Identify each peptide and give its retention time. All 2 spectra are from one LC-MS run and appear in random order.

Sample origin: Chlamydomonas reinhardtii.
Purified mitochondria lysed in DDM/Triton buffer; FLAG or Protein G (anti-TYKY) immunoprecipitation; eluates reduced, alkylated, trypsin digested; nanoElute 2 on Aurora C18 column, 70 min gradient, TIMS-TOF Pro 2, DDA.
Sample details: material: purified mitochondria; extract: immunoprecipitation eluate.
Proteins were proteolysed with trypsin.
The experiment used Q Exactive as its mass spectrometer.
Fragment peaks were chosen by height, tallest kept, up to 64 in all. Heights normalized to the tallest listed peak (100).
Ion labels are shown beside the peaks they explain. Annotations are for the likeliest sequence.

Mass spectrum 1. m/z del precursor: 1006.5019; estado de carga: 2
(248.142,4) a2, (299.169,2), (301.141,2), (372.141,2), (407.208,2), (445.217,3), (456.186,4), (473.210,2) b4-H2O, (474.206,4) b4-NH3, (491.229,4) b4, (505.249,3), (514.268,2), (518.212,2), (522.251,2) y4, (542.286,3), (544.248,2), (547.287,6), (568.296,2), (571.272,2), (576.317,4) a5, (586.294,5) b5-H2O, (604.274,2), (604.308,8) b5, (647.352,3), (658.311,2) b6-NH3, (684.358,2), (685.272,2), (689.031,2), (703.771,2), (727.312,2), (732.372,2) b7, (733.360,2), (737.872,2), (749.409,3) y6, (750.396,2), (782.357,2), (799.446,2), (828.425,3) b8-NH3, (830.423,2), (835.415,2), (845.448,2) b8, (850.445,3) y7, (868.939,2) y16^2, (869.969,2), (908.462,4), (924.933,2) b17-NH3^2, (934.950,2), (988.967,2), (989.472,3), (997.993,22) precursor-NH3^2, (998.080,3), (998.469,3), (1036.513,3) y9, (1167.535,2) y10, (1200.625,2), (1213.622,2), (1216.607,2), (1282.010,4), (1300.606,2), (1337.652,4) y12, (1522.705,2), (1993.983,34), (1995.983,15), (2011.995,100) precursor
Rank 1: QFNTIAGLMEGTARPDYK
Estimated confidence: 0.99
Also possible: -
RT: 57.5 min

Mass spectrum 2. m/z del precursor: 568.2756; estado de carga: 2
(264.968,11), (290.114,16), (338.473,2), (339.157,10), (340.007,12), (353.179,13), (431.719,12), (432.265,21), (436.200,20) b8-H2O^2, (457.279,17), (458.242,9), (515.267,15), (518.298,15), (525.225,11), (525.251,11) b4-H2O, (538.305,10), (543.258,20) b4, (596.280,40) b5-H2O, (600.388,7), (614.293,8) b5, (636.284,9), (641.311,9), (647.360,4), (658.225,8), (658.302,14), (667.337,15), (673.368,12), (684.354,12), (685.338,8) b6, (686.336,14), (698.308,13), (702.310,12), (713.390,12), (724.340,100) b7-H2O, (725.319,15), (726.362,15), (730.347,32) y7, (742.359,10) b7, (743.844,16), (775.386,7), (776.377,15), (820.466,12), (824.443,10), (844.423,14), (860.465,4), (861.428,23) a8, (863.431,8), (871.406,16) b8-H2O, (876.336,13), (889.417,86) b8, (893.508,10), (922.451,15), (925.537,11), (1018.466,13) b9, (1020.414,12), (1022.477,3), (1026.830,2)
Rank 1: EYLHAAGFEV
Estimated confidence: 0.99
Also possible: -
RT: 47.7 min